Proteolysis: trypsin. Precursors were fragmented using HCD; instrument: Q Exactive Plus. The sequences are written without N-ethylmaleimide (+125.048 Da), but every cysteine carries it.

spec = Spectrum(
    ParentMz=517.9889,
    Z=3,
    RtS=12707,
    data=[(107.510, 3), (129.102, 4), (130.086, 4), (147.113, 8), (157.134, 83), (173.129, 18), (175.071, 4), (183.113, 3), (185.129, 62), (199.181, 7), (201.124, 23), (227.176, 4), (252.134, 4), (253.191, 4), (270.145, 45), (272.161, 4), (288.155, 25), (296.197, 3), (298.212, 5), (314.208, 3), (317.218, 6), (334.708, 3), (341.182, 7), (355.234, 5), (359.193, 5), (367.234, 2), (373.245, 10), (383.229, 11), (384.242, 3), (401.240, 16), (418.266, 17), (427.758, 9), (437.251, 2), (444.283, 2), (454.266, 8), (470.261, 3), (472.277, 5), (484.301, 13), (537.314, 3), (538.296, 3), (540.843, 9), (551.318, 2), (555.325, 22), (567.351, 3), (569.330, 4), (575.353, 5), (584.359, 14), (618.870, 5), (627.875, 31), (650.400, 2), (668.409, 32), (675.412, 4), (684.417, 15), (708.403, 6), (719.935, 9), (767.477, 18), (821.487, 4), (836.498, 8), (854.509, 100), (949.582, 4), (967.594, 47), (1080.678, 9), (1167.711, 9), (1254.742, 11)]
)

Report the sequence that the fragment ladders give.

With a charge of 3+, the precursor at m/z 517.9889 amounts to 1550.945 Da as a neutral molecule.

y ions, from the C-terminus, starting at water plus a proton (19.018):
y1 147.113: +128.095 = K
y3 317.218: +170.105 = a gap (could be A + V, or G + L/I, in either order)
y4 418.266: +101.048 = T
y5 555.325: +137.059 = H
y6 668.409: +113.084 = L/I
y7 767.477: +99.068 = V
y8 854.509: +87.032 = S
y9 967.594: +113.085 = L/I
y10 1080.678: +113.084 = L/I
y11 1167.711: +87.033 = S
y12 1254.742: +87.031 = S
Delta mass, final y ion to intact peptide (MH+): 297.21 = unidentified residues

b series, read from the N-terminus, beginning at a proton (1.007):
b2 185.129: +184.122 = a gap (could be A + L/I, in either order)
b3 298.212: +113.083 = L/I
b5 472.277: +174.065 = a gap consistent with S + S

Sequence with mass gaps: <gap 184.122>LSSLLSVLHT<gap 170.105>K. Any L could be I.

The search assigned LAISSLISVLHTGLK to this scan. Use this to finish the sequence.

184.122 Da is LA, whose residues add up to 184.121.
170.105 Da is GL, whose residues add up to 170.106.
Its calculated mass is 1550.940 Da, and the precursor gives 1550.945.

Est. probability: 99%
Labelled peaks:
m/z 147.113: y1
m/z 317.218: y3
m/z 418.266: y4
m/z 555.325: y5
m/z 668.409: y6
m/z 334.708: y6++
m/z 767.477: y7
m/z 384.242: y7++
m/z 854.509: y8
m/z 427.758: y8++
m/z 967.594: y9
m/z 484.301: y9++
m/z 1080.678: y10
m/z 540.843: y10++
m/z 1167.711: y11
m/z 584.359: y11++
m/z 1254.742: y12
m/z 627.875: y12++
m/z 684.417: y13++
m/z 719.935: y14++
m/z 185.129: b2
m/z 298.212: b3
m/z 472.277: b5
m/z 129.102: y1-H2O
m/z 130.086: y1-NH3
m/z 401.240: y4-NH3
m/z 201.124: y4-NH3++
m/z 537.314: y5-H2O
m/z 538.296: y5-NH3
m/z 650.400: y6-H2O
m/z 836.498: y8-H2O
m/z 949.582: y9-H2O
m/z 575.353: y11-H2O++
m/z 618.870: y12-H2O++
m/z 675.412: y13-H2O++
m/z 367.234: b4-H2O
m/z 454.266: b5-H2O
m/z 567.351: b6-H2O
m/z 157.134: a2
m/z 444.283: a5
m/z 175.071: SS internal
m/z 199.181: LI-CO internal
m/z 227.176: LI internal
m/z 270.145: ISS-H2O internal
m/z 272.161: AIS internal
m/z 288.155: ISS internal
m/z 296.197: SLI-H2O internal
m/z 314.208: SLI internal
m/z 359.193: AISS internal
m/z 437.251: SVLH internal